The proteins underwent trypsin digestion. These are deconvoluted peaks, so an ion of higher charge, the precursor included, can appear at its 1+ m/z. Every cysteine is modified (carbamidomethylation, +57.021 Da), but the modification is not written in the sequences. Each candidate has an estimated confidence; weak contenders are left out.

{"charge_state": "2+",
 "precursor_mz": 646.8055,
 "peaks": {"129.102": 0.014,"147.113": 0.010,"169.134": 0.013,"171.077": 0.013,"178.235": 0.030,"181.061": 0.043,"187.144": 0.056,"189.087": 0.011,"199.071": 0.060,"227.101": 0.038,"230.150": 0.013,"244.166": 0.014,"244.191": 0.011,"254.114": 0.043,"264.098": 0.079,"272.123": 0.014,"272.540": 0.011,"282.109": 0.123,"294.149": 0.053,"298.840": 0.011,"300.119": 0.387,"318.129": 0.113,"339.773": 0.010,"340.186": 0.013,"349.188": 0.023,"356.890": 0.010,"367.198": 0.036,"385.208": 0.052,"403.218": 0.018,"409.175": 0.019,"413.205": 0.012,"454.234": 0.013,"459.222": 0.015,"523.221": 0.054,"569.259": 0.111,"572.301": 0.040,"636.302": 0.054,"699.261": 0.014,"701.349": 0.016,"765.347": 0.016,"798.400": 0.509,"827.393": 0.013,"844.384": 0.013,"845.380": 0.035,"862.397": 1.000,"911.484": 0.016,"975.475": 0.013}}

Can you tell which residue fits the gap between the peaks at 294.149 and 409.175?
A difference of 115.026 is observed; it matches aspartate (D), residue mass 115.027.

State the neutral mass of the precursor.
Subtract 1.00728 from the m/z and multiply the result by 2: 1291.596 Da.

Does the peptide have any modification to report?
Yes. Mods: oxidation on M10.

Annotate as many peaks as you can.
129.102,y1-H2O
147.113,y1
189.087,a2
199.071,b2-H2O
227.101,PE internal
230.150,y2-CH4SO
294.149,y2
300.119,b3-H2O
318.129,b3
340.186,IPE internal
409.175,y3
413.205,b4-H2O
459.222,y4-CH4SO
523.221,y4
569.259,PELND internal
572.301,y5-CH4SO
636.302,y5
701.349,y6-CH4SO
765.347,y6
798.400,y7-CH4SO
844.384,y7-H2O
862.397,y7
911.484,y8-CH4SO
975.475,y8

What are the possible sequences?
ESTIPELNDM[+15.9949]K [confident, 99%]